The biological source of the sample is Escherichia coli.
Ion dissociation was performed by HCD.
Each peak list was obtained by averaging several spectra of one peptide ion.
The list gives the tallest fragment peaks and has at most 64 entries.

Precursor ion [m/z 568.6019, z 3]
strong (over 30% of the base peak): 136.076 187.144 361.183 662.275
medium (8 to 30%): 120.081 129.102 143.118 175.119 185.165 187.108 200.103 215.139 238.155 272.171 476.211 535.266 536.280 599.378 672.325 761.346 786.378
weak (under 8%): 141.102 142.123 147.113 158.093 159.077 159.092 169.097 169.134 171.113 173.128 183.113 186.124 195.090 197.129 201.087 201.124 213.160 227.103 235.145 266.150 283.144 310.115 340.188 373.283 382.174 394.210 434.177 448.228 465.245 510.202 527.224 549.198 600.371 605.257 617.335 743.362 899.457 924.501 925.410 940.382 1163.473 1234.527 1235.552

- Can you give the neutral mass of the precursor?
  The calculation (m/z − 1.00728) × 3 returns 1702.784 Da.

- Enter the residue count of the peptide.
  Length: 15 residues.

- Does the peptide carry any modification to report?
  Yes. On the peptide: deamidation on N12.

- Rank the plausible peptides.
  - VLADAFYYVGEN[Deamidated]GER, probability 99%

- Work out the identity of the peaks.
  120.08 → Imm-F
136.08 → Imm-Y
158.09 → y1-NH3
175.12 → y1
185.17 → a2
213.16 → b2
361.18 → y3
382.17 → int. AFY
476.21 → y4
605.26 → y5
617.34 → b6
662.28 → y6
761.35 → y7

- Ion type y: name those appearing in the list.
  y1, y3, y4, y5, y6 and y7.

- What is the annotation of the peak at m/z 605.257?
  m/z 605.257 corresponds to y5, i.e. the last 5 residues (ENGER), charge 1+.

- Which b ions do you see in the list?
  b2 and b6.